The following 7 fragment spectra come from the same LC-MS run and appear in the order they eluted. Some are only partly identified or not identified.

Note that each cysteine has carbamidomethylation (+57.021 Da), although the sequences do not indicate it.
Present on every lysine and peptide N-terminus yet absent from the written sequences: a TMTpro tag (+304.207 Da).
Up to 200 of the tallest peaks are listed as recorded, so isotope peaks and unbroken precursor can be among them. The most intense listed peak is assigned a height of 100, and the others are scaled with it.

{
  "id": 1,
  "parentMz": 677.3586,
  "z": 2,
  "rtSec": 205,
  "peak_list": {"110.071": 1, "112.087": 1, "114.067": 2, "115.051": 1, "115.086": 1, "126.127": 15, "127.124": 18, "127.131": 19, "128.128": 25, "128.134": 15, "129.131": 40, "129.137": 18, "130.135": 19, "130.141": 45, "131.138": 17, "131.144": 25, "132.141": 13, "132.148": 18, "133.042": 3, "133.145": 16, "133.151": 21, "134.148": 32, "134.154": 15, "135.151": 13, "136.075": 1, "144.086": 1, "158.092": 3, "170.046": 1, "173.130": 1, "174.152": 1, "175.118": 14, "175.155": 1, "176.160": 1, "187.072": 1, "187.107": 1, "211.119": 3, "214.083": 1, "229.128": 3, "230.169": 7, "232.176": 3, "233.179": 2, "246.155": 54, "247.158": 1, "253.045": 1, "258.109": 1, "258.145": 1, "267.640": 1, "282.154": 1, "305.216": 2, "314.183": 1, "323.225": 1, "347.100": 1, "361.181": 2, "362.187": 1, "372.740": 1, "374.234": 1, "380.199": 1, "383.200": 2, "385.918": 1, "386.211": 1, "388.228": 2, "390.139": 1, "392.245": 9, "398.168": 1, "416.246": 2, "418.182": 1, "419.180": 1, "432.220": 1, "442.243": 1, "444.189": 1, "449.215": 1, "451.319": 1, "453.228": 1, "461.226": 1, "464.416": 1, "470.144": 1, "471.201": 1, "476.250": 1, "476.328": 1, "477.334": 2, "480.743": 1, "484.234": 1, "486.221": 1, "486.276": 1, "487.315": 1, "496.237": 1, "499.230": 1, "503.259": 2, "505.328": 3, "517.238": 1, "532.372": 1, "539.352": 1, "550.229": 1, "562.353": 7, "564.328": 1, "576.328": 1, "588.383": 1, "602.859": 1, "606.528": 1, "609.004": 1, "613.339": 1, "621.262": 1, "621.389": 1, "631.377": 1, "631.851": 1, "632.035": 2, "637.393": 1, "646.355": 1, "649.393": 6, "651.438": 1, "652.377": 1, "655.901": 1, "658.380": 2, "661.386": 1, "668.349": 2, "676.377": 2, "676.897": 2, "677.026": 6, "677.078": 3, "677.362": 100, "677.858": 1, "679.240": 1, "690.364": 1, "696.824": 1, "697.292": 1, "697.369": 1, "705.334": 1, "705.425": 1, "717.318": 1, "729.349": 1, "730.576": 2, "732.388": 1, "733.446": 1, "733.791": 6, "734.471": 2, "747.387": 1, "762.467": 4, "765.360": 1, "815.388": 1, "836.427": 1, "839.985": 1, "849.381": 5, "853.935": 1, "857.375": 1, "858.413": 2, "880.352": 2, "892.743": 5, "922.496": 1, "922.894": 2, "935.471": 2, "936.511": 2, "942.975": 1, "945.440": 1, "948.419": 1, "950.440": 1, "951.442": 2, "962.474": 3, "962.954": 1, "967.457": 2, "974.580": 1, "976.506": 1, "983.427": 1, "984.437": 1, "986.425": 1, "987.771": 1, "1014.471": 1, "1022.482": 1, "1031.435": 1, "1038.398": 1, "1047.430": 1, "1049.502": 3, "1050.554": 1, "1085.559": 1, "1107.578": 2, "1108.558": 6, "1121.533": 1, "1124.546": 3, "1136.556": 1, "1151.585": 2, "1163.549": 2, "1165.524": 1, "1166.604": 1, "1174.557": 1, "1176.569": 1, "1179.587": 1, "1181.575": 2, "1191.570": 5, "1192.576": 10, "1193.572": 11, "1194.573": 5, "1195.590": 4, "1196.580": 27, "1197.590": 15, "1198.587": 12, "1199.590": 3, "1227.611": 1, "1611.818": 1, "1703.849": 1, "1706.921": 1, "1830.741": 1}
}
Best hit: SIGSLCADAR
Conf.: 99%
Could also be: none close
Error: -1.2 ppm; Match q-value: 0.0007; Cleavage: one end was not made by the enzyme
Peak labels:
immonium R-17: 112.087
reporter ion: 126.127
reporter ion: 127.124
reporter ion: 127.131
reporter ion: 128.128
reporter ion: 128.134
reporter ion: 129.131
reporter ion: 129.137
reporter ion: 130.135
reporter ion: 130.141
reporter ion: 131.138
reporter ion: 131.144
reporter ion: 132.141
reporter ion: 132.148
immonium C(cam): 133.042
reporter ion: 133.145
reporter ion: 133.151
reporter ion: 134.148
reporter ion: 134.154
reporter ion: 135.151
y1-17: 158.092
y1: 175.118
int(AD): 187.072
y2-17: 229.128
y2: 246.155
y2 isotope: 247.158
int(ADA): 258.109
int(IGS): 258.145
tag ion: 305.216
int(CAD): 347.100
y3: 361.181
y3 isotope: 362.187
b1: 392.245
y4: 432.220
a2: 477.334
b2-18: 487.315
b2: 505.328
b3: 562.353
b4-18: 631.377
parent-18^2: 668.349
parent^2: 677.362
parent^2 isotope: 677.858
y6: 705.334
a5: 734.471
b5: 762.467
y8: 849.381
b6: 922.496
y9-17: 945.440
y9: 962.474
b8: 1108.558
b9: 1179.587

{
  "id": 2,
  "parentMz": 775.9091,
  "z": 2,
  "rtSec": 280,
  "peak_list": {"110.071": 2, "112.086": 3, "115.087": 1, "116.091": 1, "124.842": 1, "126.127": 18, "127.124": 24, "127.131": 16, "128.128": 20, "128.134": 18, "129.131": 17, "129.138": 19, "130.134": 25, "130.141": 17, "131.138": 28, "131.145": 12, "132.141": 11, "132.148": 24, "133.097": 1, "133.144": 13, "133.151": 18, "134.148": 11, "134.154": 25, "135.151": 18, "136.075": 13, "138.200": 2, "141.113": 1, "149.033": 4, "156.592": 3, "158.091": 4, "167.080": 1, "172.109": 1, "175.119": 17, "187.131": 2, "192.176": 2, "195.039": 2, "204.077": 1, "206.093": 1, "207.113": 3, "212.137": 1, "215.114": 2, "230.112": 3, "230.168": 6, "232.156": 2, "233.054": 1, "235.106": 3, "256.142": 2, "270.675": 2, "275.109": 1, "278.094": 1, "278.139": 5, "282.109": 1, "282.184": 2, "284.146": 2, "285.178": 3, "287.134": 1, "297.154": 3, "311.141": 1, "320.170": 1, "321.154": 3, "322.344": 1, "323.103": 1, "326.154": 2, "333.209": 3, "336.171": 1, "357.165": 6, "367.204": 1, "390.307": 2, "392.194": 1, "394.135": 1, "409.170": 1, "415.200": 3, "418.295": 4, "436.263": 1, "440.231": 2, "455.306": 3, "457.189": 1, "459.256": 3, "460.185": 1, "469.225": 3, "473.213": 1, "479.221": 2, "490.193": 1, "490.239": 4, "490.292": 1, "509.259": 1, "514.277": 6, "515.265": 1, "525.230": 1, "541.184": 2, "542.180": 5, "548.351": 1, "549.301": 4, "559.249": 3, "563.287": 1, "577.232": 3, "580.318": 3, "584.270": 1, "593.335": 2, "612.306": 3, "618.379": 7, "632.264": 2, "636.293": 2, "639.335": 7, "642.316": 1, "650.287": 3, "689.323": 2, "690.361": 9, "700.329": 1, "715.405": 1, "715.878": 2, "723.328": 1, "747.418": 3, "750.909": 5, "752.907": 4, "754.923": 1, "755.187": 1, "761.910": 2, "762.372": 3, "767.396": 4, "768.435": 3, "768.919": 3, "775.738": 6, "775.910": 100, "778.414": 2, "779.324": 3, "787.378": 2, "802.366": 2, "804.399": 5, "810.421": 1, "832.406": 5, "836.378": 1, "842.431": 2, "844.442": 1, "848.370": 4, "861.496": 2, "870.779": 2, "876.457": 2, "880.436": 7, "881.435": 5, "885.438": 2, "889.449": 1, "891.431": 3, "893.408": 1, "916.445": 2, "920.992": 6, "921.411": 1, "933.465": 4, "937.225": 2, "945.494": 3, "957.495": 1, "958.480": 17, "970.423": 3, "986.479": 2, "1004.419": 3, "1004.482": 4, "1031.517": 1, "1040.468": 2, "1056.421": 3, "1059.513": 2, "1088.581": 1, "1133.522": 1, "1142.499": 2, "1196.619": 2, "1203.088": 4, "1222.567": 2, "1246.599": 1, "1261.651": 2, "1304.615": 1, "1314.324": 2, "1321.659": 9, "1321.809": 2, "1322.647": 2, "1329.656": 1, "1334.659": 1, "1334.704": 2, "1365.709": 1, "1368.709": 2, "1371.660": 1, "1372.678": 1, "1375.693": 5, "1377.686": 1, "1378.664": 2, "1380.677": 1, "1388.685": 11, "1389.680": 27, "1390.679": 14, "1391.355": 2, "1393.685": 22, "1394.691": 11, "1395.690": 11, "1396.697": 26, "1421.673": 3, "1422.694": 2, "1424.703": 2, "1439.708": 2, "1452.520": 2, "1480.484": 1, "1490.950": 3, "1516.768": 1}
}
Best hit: LEAENN[-17.0265]LAAYR
Conf.: 50%
Could also be: LEAEN[-17.0265]NLAAYR (20%)
Peak labels (first sequence):
immonium R-17: 112.086
reporter ion: 126.127
reporter ion: 127.124
reporter ion: 127.131
reporter ion: 128.128
reporter ion: 128.134
reporter ion: 129.131
reporter ion: 129.138
reporter ion: 130.134
reporter ion: 130.141
reporter ion: 131.138
reporter ion: 131.145
reporter ion: 132.141
reporter ion: 132.148
reporter ion: 133.144
reporter ion: 133.151
reporter ion: 134.148
reporter ion: 134.154
reporter ion: 135.151
immonium Y: 136.075
y1-17: 158.091
y1: 175.119
y2-18: 320.170
y2-17: 321.154
a1: 390.307
y3-17: 392.194
b1: 418.295
y5: 593.335
b3: 618.379
y6: 690.361
b4: 747.418
parent-17^2: 767.396
parent^2: 775.910
y7-17: 787.378
y7: 804.399
b5-17: 844.442
b6: 958.480
y9-18: 986.479
y9: 1004.482
y10: 1133.522
b9-17: 1196.619

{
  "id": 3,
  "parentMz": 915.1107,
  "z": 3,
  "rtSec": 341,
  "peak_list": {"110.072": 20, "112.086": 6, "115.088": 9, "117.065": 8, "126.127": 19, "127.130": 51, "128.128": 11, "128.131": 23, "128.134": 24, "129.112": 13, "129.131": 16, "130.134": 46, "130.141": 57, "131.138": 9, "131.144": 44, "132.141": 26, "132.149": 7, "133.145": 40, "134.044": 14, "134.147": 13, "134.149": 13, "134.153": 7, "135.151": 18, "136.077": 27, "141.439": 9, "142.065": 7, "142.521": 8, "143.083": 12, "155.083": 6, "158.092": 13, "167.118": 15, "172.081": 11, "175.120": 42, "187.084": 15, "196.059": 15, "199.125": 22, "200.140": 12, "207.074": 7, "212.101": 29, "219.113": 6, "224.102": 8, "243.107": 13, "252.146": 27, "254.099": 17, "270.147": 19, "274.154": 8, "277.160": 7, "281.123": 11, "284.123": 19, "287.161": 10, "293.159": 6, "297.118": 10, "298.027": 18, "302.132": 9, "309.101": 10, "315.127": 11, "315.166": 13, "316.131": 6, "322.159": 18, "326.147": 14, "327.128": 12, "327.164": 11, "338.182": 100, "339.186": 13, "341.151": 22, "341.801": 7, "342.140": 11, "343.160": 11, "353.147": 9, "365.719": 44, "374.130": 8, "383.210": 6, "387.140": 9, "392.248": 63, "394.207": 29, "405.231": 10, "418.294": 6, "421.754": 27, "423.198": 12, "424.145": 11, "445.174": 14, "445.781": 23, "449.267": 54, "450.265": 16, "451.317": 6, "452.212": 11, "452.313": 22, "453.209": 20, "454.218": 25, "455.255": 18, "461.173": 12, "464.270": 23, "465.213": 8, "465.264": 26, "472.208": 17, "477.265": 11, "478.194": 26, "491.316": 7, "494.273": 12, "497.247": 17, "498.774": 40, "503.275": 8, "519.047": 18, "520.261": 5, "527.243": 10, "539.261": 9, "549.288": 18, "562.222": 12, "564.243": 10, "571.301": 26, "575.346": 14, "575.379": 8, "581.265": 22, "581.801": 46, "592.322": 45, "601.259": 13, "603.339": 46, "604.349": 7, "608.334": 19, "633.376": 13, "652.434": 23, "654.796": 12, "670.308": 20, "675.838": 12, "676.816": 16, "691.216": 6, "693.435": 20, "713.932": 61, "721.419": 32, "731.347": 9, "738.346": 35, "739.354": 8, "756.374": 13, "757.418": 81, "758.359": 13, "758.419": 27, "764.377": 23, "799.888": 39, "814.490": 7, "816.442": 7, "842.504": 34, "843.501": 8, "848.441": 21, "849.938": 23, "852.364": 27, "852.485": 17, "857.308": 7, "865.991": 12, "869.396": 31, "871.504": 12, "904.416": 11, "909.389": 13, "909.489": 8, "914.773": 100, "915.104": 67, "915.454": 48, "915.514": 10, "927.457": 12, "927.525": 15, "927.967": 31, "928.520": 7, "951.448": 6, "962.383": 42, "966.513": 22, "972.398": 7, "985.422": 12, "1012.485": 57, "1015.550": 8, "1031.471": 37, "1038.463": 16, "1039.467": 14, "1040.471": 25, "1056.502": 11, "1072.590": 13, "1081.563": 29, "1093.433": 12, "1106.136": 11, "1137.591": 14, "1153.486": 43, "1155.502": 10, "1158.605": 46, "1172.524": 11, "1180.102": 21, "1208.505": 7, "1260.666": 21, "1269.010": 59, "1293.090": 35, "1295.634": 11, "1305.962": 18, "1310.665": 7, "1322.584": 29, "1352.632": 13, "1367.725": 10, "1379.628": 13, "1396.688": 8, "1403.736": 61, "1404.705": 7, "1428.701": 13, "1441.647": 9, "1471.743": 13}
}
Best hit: SGPGPGLGSGSTSGPADSVMRQ[+0.9840]DYR as its M+2 isotope
Conf.: 90%
Could also be: none close
Peak labels:
immonium R-17: 112.086
reporter ion: 126.127
reporter ion: 127.130
reporter ion: 128.128
reporter ion: 128.131
reporter ion: 128.134
immonium R: 129.112
reporter ion: 129.131
reporter ion: 130.134
reporter ion: 130.141
reporter ion: 131.138
reporter ion: 131.144
reporter ion: 132.141
reporter ion: 132.149
reporter ion: 133.145
reporter ion: 134.147
reporter ion: 134.149
reporter ion: 134.153
reporter ion: 135.151
immonium Y: 136.077
y1-17: 158.092
y1: 175.120
int(GPG): 212.101
int(PAD): 284.123
int(GLGS): 315.166
y2: 338.182
y2 isotope: 339.186
int(TSGP): 343.160
b1: 392.248
b2: 449.267
y3: 453.209
y4-18: 564.243
a4: 575.346
b4: 603.339
y5: 738.346
y5 isotope: 739.354
b6: 757.418
b6 isotope: 758.419
y6-17: 852.364
b7-18: 852.485
y6: 869.396
b8: 927.525
y7-17: 951.448
y8-17: 1038.463
y8-17 isotope: 1039.467
y8-17 2nd isotope: 1040.471
y9-17: 1153.486
b11: 1158.605
b14: 1403.736

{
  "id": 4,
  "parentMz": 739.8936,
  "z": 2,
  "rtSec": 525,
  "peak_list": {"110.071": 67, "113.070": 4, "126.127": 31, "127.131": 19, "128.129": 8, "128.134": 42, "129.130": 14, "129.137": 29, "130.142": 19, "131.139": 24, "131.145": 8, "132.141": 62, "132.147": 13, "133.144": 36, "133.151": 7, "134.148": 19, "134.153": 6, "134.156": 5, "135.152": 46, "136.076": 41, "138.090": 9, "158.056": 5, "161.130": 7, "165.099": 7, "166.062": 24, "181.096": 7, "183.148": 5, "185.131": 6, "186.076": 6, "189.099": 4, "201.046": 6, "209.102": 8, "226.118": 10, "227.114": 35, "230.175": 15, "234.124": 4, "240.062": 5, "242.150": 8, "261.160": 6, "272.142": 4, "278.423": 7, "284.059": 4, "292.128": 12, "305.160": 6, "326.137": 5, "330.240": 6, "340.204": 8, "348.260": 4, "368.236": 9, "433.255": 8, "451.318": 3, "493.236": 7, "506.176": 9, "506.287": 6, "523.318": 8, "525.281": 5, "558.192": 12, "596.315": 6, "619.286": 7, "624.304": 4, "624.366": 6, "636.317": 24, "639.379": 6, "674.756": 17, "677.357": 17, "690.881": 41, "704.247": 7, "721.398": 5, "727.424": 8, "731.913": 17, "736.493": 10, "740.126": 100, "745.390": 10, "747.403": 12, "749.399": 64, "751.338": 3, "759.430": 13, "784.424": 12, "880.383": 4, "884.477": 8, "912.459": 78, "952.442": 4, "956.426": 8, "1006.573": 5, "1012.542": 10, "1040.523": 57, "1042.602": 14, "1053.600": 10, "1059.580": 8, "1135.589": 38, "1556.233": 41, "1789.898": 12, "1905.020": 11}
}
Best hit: DSELYQVLHA
Conf.: 99%
Could also be: none close
Error: -0.7 ppm; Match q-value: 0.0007; Cleavage: one end was not made by the enzyme
Peak labels:
immonium H: 110.071
reporter ion: 126.127
reporter ion: 127.131
reporter ion: 128.129
reporter ion: 128.134
reporter ion: 129.130
reporter ion: 129.137
reporter ion: 130.142
reporter ion: 131.139
reporter ion: 131.145
reporter ion: 132.141
reporter ion: 132.147
reporter ion: 133.144
reporter ion: 133.151
reporter ion: 134.148
reporter ion: 134.153
reporter ion: 134.156
reporter ion: 135.152
immonium Y: 136.076
y2-18: 209.102
y2: 227.114
b3: 636.317
b4: 749.399
b5: 912.459
b6: 1040.523

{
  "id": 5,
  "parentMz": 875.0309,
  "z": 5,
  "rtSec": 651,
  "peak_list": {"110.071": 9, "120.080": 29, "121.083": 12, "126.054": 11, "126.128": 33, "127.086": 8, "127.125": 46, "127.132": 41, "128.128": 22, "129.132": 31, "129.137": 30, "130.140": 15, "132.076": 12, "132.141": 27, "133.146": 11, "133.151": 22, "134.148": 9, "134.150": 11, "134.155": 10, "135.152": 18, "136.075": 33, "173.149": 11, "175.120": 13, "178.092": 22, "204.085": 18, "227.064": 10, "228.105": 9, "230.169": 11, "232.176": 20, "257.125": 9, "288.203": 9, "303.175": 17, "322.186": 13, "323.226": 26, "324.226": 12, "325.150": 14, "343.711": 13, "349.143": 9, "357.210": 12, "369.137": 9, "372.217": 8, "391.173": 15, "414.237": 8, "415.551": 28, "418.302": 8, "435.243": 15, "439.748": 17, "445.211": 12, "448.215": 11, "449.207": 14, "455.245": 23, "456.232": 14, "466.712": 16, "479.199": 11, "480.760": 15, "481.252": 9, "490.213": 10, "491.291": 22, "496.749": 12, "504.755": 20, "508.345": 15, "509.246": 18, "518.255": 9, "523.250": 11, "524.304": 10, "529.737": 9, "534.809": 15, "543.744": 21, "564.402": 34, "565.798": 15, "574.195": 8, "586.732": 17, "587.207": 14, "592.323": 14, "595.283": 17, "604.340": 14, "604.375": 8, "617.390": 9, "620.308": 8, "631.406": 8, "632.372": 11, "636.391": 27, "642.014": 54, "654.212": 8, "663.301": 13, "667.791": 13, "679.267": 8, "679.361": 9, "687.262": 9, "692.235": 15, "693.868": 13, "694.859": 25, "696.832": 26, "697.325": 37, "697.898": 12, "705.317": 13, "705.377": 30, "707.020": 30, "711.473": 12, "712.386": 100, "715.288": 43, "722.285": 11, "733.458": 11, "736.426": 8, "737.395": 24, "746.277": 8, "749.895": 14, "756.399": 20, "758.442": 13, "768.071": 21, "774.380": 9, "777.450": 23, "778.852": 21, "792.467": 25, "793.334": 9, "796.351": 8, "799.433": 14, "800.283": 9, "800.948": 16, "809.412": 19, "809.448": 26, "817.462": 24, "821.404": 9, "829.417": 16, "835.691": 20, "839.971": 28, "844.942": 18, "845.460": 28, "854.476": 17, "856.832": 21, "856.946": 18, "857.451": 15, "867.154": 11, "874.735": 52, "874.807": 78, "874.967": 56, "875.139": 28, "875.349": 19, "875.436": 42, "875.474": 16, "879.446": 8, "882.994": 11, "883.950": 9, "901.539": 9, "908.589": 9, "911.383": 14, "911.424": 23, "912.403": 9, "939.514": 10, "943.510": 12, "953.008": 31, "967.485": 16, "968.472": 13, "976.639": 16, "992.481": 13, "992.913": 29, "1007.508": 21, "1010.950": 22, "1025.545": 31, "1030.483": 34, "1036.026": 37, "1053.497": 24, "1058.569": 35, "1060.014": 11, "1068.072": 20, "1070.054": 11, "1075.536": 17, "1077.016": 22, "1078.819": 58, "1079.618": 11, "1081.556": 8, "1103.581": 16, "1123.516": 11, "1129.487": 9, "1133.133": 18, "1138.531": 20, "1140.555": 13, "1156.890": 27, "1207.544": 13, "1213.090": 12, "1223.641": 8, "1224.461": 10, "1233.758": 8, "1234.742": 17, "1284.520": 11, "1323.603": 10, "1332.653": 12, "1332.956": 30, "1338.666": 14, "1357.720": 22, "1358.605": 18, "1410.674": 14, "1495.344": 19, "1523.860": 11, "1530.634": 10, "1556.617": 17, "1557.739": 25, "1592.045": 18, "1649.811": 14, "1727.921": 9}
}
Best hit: KEDSDDSLVDYGEGVNGQFNEDGSFIGQYSGK as its M+2 isotope
Conf.: 65%
Could also be: none close
Peak labels:
immonium F: 120.080
reporter ion: 126.128
reporter ion: 127.125
reporter ion: 127.132
reporter ion: 128.128
reporter ion: 129.132
reporter ion: 129.137
reporter ion: 130.140
reporter ion: 132.141
reporter ion: 133.146
reporter ion: 133.151
reporter ion: 134.148
reporter ion: 134.150
reporter ion: 134.155
reporter ion: 135.152
immonium Y: 136.075
y5-17^2: 435.243
b3^2: 491.291
y2: 508.345
b4^2: 534.809
b5^2: 592.323
b8^2: 749.895
y4: 758.442
b9^2: 799.433
b10^2: 856.946
b10^2 isotope: 857.451
y6: 943.510
b14^2: 1060.014
b19^2: 1332.653

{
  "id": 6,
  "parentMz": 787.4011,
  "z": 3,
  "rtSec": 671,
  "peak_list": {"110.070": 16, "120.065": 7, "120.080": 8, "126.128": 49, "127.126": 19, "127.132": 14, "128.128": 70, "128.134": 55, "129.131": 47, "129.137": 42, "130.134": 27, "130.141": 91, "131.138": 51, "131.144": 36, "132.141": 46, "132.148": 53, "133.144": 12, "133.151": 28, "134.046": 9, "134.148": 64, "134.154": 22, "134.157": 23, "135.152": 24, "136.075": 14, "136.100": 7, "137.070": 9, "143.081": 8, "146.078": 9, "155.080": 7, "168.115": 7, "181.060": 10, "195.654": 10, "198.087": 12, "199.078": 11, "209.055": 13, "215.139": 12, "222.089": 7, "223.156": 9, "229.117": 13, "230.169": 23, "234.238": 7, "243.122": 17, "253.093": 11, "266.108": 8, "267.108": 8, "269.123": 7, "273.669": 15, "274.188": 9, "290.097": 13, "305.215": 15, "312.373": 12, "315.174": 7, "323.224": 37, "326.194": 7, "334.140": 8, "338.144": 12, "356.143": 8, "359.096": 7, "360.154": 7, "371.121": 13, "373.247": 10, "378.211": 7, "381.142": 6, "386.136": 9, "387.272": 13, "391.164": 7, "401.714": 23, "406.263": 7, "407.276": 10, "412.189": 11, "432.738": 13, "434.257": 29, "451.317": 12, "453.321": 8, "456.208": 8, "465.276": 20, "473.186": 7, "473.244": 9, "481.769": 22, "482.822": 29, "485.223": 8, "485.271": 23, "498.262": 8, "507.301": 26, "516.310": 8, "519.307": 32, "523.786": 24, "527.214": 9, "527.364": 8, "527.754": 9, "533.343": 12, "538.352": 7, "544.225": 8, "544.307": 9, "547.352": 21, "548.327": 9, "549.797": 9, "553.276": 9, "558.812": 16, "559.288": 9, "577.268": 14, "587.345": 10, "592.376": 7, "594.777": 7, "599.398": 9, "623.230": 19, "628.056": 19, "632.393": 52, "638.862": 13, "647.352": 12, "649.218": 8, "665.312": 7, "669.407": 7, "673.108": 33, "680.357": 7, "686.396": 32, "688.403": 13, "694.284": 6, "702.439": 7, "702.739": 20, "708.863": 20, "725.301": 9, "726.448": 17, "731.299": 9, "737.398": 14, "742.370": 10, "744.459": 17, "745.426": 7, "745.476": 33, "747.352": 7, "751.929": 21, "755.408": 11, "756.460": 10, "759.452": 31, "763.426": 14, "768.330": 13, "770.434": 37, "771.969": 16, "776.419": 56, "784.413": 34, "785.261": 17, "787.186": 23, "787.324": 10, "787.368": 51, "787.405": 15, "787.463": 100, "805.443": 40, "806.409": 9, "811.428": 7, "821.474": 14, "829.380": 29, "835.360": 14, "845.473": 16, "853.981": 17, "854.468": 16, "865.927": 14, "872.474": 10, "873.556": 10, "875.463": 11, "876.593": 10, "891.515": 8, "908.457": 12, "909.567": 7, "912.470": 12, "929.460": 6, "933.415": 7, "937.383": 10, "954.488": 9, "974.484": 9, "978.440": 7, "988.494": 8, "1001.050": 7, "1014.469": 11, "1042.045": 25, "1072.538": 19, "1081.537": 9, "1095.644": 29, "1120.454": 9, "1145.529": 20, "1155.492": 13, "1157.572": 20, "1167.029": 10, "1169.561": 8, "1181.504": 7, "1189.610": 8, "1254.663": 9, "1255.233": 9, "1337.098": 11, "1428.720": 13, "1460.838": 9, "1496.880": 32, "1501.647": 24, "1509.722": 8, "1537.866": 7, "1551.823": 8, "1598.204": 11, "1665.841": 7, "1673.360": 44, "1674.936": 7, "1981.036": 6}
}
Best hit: VDILENQVMDN[+0.9840]HMELVR
Conf.: 40%
Could also be: none close
Peak labels:
immonium H: 110.070
reporter ion: 126.128
reporter ion: 127.126
reporter ion: 127.132
reporter ion: 128.128
reporter ion: 128.134
reporter ion: 129.131
reporter ion: 129.137
reporter ion: 130.134
reporter ion: 130.141
reporter ion: 131.138
reporter ion: 131.144
reporter ion: 132.141
reporter ion: 132.148
reporter ion: 133.144
reporter ion: 133.151
reporter ion: 134.148
reporter ion: 134.154
reporter ion: 134.157
reporter ion: 135.152
y2: 274.188
tag ion: 305.215
y5-18^2: 315.174
y3: 387.272
y4: 516.310
b2: 519.307
b3: 632.393
y5: 647.352
b4: 745.476
y6: 784.413
parent^3: 787.405
y8: 1014.469

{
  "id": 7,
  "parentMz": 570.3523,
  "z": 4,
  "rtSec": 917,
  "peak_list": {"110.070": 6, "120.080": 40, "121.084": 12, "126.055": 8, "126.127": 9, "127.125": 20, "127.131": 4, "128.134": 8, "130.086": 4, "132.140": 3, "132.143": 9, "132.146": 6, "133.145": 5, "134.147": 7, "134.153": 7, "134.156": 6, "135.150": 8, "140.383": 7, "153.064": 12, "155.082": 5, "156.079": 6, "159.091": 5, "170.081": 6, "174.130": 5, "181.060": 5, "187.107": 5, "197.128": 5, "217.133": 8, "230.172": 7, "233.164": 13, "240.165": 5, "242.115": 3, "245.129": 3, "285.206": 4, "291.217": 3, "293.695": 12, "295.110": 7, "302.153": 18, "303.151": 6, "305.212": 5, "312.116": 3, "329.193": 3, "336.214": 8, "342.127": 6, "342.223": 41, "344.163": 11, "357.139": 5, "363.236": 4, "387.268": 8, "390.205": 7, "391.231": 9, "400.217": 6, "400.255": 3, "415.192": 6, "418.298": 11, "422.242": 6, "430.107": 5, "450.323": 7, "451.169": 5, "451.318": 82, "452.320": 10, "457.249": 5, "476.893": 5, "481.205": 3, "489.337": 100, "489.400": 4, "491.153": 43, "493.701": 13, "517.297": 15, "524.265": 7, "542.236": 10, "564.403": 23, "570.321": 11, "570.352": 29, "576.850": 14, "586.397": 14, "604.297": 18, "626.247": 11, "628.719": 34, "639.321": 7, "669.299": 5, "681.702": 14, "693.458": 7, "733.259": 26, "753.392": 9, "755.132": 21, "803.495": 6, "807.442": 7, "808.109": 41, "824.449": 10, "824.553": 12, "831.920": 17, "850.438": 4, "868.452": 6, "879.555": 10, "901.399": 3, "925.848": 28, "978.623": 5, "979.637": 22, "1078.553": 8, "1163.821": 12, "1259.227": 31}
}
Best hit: IAPPPVVSSGPFLFIK as its M+1 isotope
Conf.: 99%
Could also be: none close
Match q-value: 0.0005
Peak labels:
immonium F: 120.080
reporter ion: 126.127
reporter ion: 127.125
reporter ion: 127.131
reporter ion: 128.134
reporter ion: 132.140
reporter ion: 132.143
reporter ion: 132.146
reporter ion: 133.145
reporter ion: 134.147
reporter ion: 134.153
reporter ion: 134.156
reporter ion: 135.150
int(SGP): 242.115
tag ion: 305.212
int(PPPV): 391.231
b1: 418.298
y1: 451.318
y1 isotope: 452.320
b2: 489.337
y2: 564.403
b3: 586.397
y3-18: 693.458
y4: 824.553
b6: 879.555
b7: 978.623

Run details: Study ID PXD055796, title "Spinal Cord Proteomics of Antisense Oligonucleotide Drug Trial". In terms of species, the sample is from Homo sapiens. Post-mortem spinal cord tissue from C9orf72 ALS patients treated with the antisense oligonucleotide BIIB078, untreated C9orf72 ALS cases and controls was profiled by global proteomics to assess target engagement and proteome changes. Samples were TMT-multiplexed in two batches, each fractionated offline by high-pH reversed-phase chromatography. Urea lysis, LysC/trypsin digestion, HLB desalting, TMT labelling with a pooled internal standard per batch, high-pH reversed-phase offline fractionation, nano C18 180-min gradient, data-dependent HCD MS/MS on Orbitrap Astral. Experimental condition: run type: fraction series; material: spinal cord tissue; extract: high-pH reversed-phase peptide fraction; fraction: 58. The digestion used trypsin. MS2 spectra: HCD, acquired on Orbitrap Astral.